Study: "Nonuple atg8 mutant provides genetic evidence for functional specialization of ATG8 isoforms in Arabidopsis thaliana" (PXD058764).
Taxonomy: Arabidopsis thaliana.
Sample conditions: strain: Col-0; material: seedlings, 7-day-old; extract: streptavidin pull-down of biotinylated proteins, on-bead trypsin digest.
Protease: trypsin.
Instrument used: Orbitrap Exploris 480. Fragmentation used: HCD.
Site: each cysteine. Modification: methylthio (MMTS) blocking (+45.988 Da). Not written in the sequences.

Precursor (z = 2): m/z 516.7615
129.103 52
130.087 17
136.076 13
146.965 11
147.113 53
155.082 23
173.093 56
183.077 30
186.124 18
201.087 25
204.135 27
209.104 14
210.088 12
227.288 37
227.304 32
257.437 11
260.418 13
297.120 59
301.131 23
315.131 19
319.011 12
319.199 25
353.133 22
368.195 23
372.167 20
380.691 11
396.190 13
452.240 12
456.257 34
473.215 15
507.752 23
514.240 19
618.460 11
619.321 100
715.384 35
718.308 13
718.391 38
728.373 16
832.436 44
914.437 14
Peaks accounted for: y1+ at 147.113, y3+ at 319.199, y4+ at 456.257, y5+ at 619.321, y6+ at 718.391, y7+ at 832.436, y8++ at 452.240, b2+ at 201.087, b3+ at 315.131, y1-H2O+ at 129.103, y1-NH3+ at 130.087, b2-H2O+ at 183.077, b3-H2O+ at 297.120, b4-H2O+ at 396.190, a2+ at 173.093, parent-H2O++ at 507.752, internal-HA at 209.104, internal-YH at 301.131, internal-YHA at 372.167, internal-YHAT at 473.215, internal-NVYH at 514.240, immonium Y at 136.076
Suggested sequence: EANVYHATK, 0.99
Modified residues: none
Calculated mass: 1031.5036 Da
Mass error: +4.7 ppm
Explained intensity: 67%
Bond coverage: 7 of 8
Residues whose order the peaks leave open: A7-T8